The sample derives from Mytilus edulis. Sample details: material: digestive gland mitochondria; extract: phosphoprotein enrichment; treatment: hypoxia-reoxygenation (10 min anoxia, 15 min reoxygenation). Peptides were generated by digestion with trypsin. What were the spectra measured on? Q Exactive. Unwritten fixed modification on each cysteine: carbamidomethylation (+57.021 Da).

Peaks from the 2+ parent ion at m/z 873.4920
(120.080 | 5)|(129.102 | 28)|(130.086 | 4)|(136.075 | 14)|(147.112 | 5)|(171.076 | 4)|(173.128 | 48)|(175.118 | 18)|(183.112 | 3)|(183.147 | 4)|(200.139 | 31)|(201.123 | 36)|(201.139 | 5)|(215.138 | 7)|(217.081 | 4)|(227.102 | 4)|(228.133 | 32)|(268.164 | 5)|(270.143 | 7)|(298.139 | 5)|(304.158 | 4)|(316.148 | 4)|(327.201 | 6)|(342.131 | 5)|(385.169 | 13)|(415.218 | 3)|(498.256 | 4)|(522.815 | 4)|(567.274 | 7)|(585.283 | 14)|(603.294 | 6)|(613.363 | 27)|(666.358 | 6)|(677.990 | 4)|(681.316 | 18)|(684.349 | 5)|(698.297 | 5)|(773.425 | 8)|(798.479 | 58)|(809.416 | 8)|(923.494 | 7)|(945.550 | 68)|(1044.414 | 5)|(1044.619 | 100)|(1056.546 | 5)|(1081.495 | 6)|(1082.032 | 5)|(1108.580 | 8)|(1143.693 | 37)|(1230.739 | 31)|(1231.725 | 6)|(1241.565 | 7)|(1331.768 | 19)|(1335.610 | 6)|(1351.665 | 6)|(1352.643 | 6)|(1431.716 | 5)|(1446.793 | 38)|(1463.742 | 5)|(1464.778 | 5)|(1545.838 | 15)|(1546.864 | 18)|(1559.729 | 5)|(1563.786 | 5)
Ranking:
* TVVDTSVVFGKPLVER, 99%
PTMs: none
Precursor error: -1.7 ppm
Cleavages seen: 11 of 15
Precursor neutral mass: 1744.969 Da
Fragment ions: 120.080: imm(F) | 173.128: a2 | 175.118: y1 | 183.112: b2-H2O | 201.123: b2 | 217.081: internal DT | 298.139: internal VDT-H2O | 304.158: y2 | 316.148: internal VDT | 415.218: b4 | 498.256: b5-H2O | 522.815: y9++ | 585.283: b6-H2O | 603.294: b6 | 613.363: y5 | 684.349: b7-H2O | 773.425: y14++ | 798.479: y7 | 945.550: y8 | 1044.619: y9 | 1143.693: y10 | 1230.739: y11 | 1331.768: y12 | 1446.793: y13 | 1545.838: y14